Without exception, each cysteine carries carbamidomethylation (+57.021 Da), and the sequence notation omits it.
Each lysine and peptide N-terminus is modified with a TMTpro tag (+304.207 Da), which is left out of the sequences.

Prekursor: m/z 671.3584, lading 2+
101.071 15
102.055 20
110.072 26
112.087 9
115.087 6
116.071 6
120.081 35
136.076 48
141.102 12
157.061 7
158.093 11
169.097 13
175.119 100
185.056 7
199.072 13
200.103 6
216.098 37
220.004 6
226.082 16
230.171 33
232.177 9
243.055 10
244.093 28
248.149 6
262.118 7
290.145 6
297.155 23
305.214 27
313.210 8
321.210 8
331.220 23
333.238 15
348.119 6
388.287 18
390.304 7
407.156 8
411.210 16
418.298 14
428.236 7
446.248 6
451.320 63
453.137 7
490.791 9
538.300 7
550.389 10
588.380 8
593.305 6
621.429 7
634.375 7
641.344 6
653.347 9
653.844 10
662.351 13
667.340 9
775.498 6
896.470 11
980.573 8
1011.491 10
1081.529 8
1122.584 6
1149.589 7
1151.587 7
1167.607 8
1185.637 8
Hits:
- LSEFDDRR	95%
PTMs: only the fixed ones
Formula: C51[13C]7H93N15[15N]2O19
Explained intensity: 35%
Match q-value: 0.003
Observed mass: 1340.702 Da
Explained peaks: 102.055 Imm-E, 112.087 Imm-R-NH3, 120.081 Imm-F, 158.093 y1-NH3, 175.119 y1, 305.214 cleaved tag, 313.210 y2-H2O, 331.220 y2, 390.304 a1, 418.298 b1, 428.236 y3-H2O, 446.248 y3, 634.375 b3, 662.351 precursor-H2O 2+, 896.470 b5, 1011.491 b6, 1149.589 b7-H2O, 1167.607 b7

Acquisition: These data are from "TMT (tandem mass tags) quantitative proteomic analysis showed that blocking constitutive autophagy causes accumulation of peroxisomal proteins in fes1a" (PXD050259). The origin of the sample is Arabidopsis thaliana. The proteins were cleaved with trypsin. How were the spectra acquired? On Q Exactive HF, using HCD.